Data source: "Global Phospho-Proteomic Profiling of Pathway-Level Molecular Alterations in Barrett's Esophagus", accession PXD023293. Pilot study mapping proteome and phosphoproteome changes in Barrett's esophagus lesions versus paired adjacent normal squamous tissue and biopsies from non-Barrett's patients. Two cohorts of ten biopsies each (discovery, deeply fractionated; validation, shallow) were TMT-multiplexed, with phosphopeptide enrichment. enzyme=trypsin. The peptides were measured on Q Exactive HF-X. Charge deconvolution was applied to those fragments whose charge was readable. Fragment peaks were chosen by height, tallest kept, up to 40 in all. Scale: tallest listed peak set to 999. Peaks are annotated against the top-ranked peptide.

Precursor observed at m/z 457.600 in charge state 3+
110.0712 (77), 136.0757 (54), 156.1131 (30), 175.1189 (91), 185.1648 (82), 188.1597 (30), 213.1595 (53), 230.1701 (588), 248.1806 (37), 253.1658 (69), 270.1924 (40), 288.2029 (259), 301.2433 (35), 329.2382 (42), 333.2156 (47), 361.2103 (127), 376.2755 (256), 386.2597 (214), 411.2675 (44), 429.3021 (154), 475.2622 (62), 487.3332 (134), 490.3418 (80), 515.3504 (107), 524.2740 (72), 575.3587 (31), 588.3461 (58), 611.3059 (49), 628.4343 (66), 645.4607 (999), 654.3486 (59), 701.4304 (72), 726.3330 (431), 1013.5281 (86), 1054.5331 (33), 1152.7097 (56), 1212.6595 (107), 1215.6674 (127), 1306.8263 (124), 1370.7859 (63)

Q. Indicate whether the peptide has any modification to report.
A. Modified: yes (a TMT 6/10/11-plex tag on the N-terminus and a TMT 6/10/11-plex tag on K7).

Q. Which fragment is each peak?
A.
y3: 645.4607
tag ion: 230.1701
b4: 726.3330
y1: 376.2755
b1: 361.2103
y2-NH3: 515.3504
b2: 524.2740
y3-NH3: 628.4343
p: 1370.7859
imm. Y: 136.0757
b3: 611.3059
a1: 333.2156
LR internal: 270.1924

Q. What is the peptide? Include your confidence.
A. [TMT6plex]-MYSDLRK[TMT6plex] (confidence 98%)